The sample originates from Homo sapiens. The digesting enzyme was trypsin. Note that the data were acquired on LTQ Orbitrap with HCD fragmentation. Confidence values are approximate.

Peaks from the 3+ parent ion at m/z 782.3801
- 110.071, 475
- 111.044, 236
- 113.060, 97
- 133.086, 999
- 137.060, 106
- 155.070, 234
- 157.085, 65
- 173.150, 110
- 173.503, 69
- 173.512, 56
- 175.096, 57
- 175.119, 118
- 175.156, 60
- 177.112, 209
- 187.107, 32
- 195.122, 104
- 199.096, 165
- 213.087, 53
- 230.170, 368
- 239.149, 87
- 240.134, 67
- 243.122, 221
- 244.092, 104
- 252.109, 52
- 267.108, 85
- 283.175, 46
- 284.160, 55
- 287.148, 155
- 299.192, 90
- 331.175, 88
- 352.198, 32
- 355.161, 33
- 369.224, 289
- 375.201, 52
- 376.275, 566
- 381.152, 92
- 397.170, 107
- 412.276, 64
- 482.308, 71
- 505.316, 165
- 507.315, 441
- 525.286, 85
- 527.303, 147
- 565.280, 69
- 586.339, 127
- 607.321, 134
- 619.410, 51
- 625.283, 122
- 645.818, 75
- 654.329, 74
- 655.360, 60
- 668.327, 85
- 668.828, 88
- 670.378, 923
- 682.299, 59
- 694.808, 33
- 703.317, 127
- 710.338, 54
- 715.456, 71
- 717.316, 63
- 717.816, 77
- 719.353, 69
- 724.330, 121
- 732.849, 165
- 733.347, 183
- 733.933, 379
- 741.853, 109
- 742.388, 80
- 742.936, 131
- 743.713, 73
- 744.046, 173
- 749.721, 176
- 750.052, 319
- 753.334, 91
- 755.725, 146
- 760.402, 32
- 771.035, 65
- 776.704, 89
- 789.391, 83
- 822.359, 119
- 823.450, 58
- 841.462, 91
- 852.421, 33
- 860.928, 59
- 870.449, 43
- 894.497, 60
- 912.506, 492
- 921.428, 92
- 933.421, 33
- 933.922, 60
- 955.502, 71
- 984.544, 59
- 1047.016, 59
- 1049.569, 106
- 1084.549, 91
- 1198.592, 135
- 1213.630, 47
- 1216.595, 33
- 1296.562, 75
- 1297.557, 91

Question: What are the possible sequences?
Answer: (+229.16)-S(+79.97)LDGASVNENHEIYMK(+229.16)
Probability: 99%

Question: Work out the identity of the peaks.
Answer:
m/z 110.071: Imm-H
m/z 230.170: tag ion
m/z 244.092: DGA internal
m/z 376.275: y1
m/z 381.152: ENH internal
m/z 397.170: b1
m/z 412.276: b2-H3PO4
m/z 507.315: y2
m/z 525.286: y6^2
m/z 527.303: b3-H3PO4
m/z 625.283: b3
m/z 655.360: b5-H3PO4
m/z 668.327: b11-H3PO4^2
m/z 668.828: b11-H3PO4^2 13C
m/z 670.378: y3
m/z 682.299: b4
m/z 717.316: b11^2
m/z 717.816: b11^2 13C
m/z 732.849: b12-H3PO4^2
m/z 733.347: b12-H3PO4^2 13C
m/z 742.388: b6-H3PO4
m/z 749.721: precursor-H3PO4^3
m/z 750.052: precursor-H3PO4^3 13C
m/z 753.334: b5
m/z 776.704: precursor-NH3^3
m/z 789.391: b13-H3PO4^2
m/z 822.359: b6-H2O
m/z 841.462: b7-H3PO4
m/z 852.421: y13-NH3^2
m/z 860.928: y13^2
m/z 894.497: y5-H2O
m/z 912.506: y5
m/z 921.428: b7-H2O
m/z 955.502: b8-H3PO4
m/z 1049.569: y6
m/z 1084.549: b9-H3PO4
m/z 1198.592: b10-H3PO4
m/z 1296.562: b10
m/z 1297.557: b10 13C

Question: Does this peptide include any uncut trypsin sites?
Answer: None.

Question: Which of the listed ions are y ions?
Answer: y1, y2, y3, y5, y6 and y13.